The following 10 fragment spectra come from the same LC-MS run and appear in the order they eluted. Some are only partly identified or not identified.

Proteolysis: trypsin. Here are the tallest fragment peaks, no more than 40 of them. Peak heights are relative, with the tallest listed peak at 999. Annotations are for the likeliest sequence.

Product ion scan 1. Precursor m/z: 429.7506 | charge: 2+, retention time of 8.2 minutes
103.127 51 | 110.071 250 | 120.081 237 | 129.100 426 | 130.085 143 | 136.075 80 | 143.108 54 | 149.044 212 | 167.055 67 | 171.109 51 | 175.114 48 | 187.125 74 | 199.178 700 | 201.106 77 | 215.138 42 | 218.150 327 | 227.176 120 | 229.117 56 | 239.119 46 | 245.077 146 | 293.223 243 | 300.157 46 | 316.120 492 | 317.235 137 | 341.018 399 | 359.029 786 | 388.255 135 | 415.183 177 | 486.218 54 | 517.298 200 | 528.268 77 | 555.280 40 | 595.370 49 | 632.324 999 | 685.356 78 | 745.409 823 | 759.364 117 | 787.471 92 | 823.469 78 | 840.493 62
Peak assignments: {"y2": 218.15, "y4": 388.26, "y5": 517.30, "y6": 632.32, "y7": 745.41, "b2": 227.18, "y1-H2O": 129.10, "y1-NH3": 130.09, "a2": 199.18, "int LD": 229.12, "int DE": 245.08, "int EAV": 300.16, "int DEAV": 415.18}
Top hit: ILDEAVAK
Confidence: 90%
PTMs: none
Bonds covered: 5 of 7
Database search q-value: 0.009

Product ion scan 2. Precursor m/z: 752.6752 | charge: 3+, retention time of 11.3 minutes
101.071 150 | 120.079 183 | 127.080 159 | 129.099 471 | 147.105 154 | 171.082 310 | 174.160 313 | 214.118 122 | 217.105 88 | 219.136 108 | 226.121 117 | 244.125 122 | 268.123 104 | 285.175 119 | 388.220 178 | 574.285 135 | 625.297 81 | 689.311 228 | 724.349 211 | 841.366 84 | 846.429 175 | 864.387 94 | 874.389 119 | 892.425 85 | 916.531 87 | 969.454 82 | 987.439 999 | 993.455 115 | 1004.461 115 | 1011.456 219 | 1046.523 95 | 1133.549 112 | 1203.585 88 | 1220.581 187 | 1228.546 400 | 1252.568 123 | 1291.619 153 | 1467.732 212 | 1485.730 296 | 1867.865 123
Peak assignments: no assignments
Top hit: not identified

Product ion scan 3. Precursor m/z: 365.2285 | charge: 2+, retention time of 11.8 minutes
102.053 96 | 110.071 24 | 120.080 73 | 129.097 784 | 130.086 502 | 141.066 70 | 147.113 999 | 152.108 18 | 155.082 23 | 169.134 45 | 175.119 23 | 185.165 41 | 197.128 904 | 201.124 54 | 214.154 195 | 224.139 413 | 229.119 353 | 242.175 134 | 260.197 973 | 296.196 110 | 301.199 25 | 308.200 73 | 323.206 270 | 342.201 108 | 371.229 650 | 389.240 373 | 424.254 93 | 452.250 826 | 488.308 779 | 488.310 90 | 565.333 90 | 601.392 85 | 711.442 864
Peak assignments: no assignments
Top hit: not identified

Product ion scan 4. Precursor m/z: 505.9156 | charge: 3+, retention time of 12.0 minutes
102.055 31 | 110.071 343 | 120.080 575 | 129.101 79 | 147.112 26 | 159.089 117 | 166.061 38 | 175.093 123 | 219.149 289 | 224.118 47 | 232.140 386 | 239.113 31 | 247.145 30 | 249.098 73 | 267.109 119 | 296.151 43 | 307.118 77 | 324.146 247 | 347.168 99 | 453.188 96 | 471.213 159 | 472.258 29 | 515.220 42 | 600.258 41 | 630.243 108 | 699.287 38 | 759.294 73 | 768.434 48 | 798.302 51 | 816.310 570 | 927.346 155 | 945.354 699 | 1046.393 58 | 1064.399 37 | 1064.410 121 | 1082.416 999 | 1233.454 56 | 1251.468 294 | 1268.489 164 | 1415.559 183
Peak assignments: no assignments
Top hit: not identified

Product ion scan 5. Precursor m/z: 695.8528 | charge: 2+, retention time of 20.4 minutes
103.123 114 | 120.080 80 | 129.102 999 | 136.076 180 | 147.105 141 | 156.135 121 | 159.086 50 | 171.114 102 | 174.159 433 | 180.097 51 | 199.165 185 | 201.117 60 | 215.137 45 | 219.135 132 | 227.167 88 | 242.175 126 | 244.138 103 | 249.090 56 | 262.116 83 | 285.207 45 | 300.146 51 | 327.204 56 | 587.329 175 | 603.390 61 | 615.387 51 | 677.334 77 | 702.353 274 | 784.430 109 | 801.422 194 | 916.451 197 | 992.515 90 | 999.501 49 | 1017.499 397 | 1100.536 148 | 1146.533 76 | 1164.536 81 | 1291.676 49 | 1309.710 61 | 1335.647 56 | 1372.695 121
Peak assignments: {"y5": 587.33, "y6": 702.35, "y7": 801.42, "y8": 916.45, "y9": 1017.50, "y10": 1164.54, "y10-CH4SO": 1100.54, "y10-H2O": 1146.53}
Top hit: LLM(+15.99)TDVDGNQLR
Confidence: 98%
PTMs: oxidation on M3
Bonds covered: 6 of 11
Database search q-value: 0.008

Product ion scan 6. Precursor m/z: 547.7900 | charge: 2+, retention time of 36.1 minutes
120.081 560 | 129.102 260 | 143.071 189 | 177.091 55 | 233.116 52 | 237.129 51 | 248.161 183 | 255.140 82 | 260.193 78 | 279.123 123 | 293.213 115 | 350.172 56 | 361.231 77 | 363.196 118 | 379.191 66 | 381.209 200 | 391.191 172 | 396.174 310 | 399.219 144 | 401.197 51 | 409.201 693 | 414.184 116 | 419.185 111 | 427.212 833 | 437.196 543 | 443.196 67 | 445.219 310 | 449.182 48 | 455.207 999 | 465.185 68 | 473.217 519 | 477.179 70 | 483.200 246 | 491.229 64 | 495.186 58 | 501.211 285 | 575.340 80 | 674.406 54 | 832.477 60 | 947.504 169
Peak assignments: {"y2": 260.19, "y5": 575.34, "y6": 674.41, "y8": 832.48, "y9": 947.50, "y1-H2O": 129.10, "imm. F": 120.08}
Top hit: FDGTVSIDLK
Confidence: 90%
PTMs: none
Bonds covered: 5 of 9
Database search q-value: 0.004

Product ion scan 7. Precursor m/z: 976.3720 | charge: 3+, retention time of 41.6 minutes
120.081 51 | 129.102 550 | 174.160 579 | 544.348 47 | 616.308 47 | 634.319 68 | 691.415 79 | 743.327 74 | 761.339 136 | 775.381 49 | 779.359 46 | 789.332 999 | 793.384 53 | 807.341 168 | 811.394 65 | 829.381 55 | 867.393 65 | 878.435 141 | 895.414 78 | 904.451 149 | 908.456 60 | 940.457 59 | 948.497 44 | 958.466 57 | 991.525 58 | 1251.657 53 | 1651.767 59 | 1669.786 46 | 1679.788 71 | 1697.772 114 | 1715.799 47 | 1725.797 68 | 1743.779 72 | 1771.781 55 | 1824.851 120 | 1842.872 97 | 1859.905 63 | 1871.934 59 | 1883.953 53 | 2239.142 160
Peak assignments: no assignments
Top hit: unassigned

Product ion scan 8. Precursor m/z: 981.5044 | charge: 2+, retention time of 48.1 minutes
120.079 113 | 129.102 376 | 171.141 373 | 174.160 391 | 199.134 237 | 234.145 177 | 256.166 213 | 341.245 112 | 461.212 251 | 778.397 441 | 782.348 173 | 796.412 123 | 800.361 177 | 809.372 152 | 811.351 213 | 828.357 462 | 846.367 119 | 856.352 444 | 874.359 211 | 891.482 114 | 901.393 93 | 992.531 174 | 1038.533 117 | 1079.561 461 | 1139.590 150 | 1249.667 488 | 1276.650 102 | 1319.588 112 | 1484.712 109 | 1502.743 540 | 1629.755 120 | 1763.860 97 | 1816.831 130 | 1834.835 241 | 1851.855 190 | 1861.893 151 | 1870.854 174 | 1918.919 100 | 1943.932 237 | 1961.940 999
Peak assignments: {"y2": 234.15, "y7": 796.41, "y9": 1038.53, "y10": 1139.59, "y11": 1276.65, "b4": 461.21, "y1-H2O": 129.10, "y7-H2O": 778.40, "b13-NH3": 1484.71, "imm. F": 120.08}
Top hit: TPFDPKHTIESTFQVSK
Confidence: 85%
PTMs: none
Bonds covered: 6 of 16
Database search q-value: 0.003

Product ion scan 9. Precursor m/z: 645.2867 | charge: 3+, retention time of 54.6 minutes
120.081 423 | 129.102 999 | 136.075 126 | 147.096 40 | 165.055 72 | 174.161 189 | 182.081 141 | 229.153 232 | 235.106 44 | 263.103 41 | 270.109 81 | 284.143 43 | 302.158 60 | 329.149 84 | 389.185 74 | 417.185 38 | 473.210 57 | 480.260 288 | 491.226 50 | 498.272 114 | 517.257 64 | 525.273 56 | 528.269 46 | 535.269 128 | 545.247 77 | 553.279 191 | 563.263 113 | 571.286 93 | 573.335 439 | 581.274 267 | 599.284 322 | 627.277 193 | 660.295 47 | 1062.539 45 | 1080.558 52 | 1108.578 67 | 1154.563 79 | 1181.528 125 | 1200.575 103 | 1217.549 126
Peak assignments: no assignments
Top hit: not identified

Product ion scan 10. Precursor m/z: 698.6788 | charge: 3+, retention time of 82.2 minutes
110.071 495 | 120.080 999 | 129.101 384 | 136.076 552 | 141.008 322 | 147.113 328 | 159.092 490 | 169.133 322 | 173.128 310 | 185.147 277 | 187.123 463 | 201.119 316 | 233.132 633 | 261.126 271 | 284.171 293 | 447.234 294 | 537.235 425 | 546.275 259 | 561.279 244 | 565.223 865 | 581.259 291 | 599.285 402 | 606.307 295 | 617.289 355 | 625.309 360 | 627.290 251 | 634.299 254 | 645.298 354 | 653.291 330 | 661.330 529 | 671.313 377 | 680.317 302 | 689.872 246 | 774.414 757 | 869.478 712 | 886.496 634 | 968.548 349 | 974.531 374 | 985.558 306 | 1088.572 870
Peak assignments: {"y1": 147.11, "y2": 284.17, "y3": 447.23, "y5": 661.33, "y6": 774.41, "y8": 974.53, "y9": 1088.57, "b2": 261.13, "y1-H2O": 129.10, "a2": 233.13, "imm. H": 110.07, "imm. Y": 136.08}
Top hit: M(+15.99)LTDLECAINSLIDVYHK
Confidence: 90%
PTMs: oxidation on M1
Bonds covered: 8 of 17
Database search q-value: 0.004